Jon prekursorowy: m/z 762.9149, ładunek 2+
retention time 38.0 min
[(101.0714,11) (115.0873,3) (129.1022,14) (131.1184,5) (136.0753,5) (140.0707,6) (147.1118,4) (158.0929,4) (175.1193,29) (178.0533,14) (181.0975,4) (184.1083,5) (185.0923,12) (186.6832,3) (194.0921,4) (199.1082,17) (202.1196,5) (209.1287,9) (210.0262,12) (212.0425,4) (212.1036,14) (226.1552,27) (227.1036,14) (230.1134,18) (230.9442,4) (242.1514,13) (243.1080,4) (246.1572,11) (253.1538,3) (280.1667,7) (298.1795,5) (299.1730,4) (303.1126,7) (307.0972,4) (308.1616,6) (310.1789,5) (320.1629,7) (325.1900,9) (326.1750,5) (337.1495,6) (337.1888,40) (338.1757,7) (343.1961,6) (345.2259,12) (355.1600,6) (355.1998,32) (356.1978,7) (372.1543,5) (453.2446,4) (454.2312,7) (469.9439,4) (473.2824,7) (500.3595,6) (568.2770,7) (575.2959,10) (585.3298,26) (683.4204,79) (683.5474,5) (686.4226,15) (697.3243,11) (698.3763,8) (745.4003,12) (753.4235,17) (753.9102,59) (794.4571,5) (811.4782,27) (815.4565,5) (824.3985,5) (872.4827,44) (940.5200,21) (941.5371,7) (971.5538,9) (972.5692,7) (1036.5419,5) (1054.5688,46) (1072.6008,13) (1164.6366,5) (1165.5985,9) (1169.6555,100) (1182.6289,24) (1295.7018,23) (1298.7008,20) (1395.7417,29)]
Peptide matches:
  QTLQNEQPLQVAR [fairly high, 90%]
Theoretical neutral mass: 1523.8056 Da | Mass error: +6.3 ppm | Backbone bonds with an ion: 10 of 12 | Observed mass: 1523.815 Da | Residues whose order the peaks leave open: Q1-T2, P8-L9
Marked peaks: 101.0714 a1, 158.0929 y1-NH3, 175.1193 y1, 202.1196 a2, 212.1036 b2-H2O, 230.1134 b2, 242.1514 LQ internal, 243.1080 QN internal, 246.1572 y2, 299.1730 QVA internal, 325.1900 b3-H2O, 326.1750 b3-NH3, 337.1495 EQP-H2O internal, 343.1961 b3, 345.2259 y3, 355.1600 EQP internal, 372.1543 QNE internal, 453.2446 b4-H2O, 454.2312 b4-NH3, 473.2824 y4, 568.2770 b5-NH3, 683.4204 y6, 697.3243 b6-NH3, 753.9102 precursor-H2O++, 794.4571 y7-NH3, 811.4782 y7, 824.3985 b7-H2O, 940.5200 y8, 1036.5419 y9-H2O, 1054.5688 y9, 1165.5985 y10-NH3, 1182.6289 y10, 1295.7018 y11
Probable co-eluting peptide: KPEPTVGEGEVLIR/2 at m/z 762.43, with 226.1552 b2, 355.1998 b3, 500.3595 y4, 686.4226 y6, 815.4565 y7, 872.4827 y8, 971.5538 y9, 1072.6008 y10, 1169.6555 y11, 1298.7008 y12, 1395.7417 y13

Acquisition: Digest: trypsin. Spectra were recorded on Q Exactive using HCD fragmentation.